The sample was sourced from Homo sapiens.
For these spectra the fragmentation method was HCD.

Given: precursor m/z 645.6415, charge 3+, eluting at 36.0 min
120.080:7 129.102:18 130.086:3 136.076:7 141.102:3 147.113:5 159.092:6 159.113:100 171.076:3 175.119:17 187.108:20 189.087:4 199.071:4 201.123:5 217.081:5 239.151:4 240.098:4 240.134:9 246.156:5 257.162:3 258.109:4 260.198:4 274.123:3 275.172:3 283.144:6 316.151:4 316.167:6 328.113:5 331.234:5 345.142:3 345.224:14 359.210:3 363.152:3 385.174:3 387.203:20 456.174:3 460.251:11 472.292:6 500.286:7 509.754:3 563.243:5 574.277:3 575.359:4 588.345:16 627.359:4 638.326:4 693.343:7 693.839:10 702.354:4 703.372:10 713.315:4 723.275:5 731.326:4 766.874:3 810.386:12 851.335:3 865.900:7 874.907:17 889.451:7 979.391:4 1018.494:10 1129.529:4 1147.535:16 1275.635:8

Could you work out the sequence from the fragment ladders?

A precursor at m/z 645.6415 with charge 3+ means a neutral mass of 1933.903 Da.

With water plus a proton (19.018) as the starting point, the y ladder from the C-terminus reads:
y1 175.119: +156.101 = R
y2 246.156: +71.037 = A
y3 345.224: +99.068 = V
y4 460.251: +115.027 = D
y5 588.345: +128.094 = K
y6 703.372: +115.027 = D
y7 889.451: +186.079 = W
y8 1018.494: +129.043 = E
y9 1147.535: +129.041 = E
y10 1275.635: +128.100 = K
Last y -> MH+ (whole peptide): 659.27 = a gap of unknown composition

b ions in order from the N-terminus, measured from a proton (1.007):
b2 187.108: +186.101 = maybe S + V; order not shown
b3 316.151: +129.043 = E

b 316.151 plus y 1275.635 differs from the neutral mass plus two protons by 344.13 = a gap of unknown composition

Result: <186.101>E<344.13>KEEWDKDVAR, incomplete where a mass is shown.

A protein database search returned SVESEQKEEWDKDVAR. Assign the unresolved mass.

186.101: SV, 186.100 by calculation
344.13: SEQ, 344.133 by calculation
The whole peptide comes to 1933.902 Da, against 1933.903 measured.

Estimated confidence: 99%
Peak annotations: 175.119 -> y1+; 246.156 -> y2+; 345.224 -> y3+; 460.251 -> y4+; 588.345 -> y5+; 703.372 -> y6+; 889.451 -> y7+; 1018.494 -> y8+; 509.754 -> y8++; 1147.535 -> y9+; 574.277 -> y9++; 1275.635 -> y10+; 638.326 -> y10++; 702.354 -> y11++; 766.874 -> y12++; 810.386 -> y13++; 874.907 -> y14++; 187.108 -> b2+; 316.151 -> b3+; 1129.529 -> y9-H2O+; 693.343 -> y11-H2O++; 693.839 -> y11-NH3++; 865.900 -> y14-H2O++; 385.174 -> b4-H2O+; 159.113 -> a2+; 189.087 -> internal-ES-CO; 199.071 -> internal-ES-H2O; 217.081 -> internal-ES; 240.098 -> internal-EQ-H2O; 257.162 -> internal-QK; 258.109 -> internal-EQ; 345.142 -> internal-SEQ; 159.092 -> W immonium